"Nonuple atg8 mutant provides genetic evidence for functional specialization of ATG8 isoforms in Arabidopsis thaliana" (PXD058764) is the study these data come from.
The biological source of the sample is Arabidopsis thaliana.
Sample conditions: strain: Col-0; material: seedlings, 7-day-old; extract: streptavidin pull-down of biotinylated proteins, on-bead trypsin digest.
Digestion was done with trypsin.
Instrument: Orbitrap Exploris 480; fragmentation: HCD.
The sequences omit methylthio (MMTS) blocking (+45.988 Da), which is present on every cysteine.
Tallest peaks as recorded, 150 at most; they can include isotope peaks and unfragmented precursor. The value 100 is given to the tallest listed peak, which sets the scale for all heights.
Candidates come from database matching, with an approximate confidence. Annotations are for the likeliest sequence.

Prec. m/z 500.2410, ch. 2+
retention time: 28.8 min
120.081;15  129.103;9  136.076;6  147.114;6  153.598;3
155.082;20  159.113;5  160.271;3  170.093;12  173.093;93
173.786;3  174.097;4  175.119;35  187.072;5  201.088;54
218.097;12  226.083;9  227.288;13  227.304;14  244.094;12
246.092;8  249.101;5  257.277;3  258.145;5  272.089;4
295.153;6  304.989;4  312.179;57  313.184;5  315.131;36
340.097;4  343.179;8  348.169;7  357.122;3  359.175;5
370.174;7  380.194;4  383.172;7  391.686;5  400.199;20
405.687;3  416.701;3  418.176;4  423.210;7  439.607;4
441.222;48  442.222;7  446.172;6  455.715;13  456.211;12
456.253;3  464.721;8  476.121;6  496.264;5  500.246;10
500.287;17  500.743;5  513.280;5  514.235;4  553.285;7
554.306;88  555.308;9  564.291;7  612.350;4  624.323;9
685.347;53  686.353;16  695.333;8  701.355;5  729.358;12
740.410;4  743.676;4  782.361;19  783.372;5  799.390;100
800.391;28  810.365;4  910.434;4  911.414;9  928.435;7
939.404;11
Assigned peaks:
799.390: y6
173.093: a2
554.306: y4
312.179: y2
201.088: b2
685.347: y5
441.222: y3
315.131: b3
175.119: y1
800.391: y6 isotope
400.199: y6++
782.361: y6-NH3
686.353: y5 isotope
455.715: y7-H2O++
244.094: internal EN
456.211: y7-NH3++
218.097: internal NM-CO
555.308: y4 isotope
911.414: y7-NH3
226.083: internal EN-H2O
246.092: internal NM
464.721: y7++
343.179: y5++
442.222: y3 isotope
928.435: y7
423.210: y3-H2O
295.153: y2-NH3
446.172: b4
313.184: y2 isotope
391.686: y6-NH3++
359.175: internal NML
174.097: a2 isotope
418.176: a4
380.194: internal LEH
Shortlist: {"AENMLEHR": "90%"}
Modified residues: none | Chemical formula: C40H66N14O14S | Theoretical neutral mass: 998.4604 Da | Cleavages seen: 7 of 7 | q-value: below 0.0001 | Observed mass: 998.467 Da